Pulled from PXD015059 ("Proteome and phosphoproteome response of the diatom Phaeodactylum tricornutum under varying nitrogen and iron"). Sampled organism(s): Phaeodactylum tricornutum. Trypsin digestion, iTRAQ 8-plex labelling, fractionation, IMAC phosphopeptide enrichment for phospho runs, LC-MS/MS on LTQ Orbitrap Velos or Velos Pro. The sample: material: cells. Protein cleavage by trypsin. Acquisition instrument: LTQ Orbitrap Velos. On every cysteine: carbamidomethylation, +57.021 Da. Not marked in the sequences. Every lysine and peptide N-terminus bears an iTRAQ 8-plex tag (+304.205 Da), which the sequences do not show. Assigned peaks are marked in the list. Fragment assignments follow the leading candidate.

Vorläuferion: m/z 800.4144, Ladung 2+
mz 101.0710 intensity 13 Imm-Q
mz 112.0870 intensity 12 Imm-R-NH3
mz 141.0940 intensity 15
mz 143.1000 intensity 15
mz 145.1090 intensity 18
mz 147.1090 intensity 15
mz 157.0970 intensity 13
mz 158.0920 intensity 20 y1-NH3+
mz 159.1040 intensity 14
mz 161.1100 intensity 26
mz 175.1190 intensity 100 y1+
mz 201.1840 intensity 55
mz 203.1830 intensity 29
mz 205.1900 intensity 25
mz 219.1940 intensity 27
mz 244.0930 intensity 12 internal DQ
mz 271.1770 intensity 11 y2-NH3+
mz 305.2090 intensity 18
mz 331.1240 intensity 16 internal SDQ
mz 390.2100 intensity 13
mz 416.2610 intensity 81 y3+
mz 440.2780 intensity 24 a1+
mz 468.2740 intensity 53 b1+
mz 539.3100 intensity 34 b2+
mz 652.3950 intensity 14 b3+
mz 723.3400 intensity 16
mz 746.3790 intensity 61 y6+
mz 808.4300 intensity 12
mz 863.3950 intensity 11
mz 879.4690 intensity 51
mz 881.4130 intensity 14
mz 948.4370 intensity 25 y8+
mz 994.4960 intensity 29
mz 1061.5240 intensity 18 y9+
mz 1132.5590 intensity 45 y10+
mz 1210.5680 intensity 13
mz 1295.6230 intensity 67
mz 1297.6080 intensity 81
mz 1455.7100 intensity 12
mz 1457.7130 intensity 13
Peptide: YALSDQSDQLR
Match confidence: 0.99
Mods: only the fixed ones; Molecular formula: C61[13C]7H110N19[15N]O24; Monoisotopic mass: 1598.8207 Da; Mass error: -4.0 ppm; Bond coverage: 6 of 10; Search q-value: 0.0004; Protein match: Signal peptidase complex subunit 3 (PHATR_18533, B5Y4T0); Protein's organism: Phaeodactylum tricornutum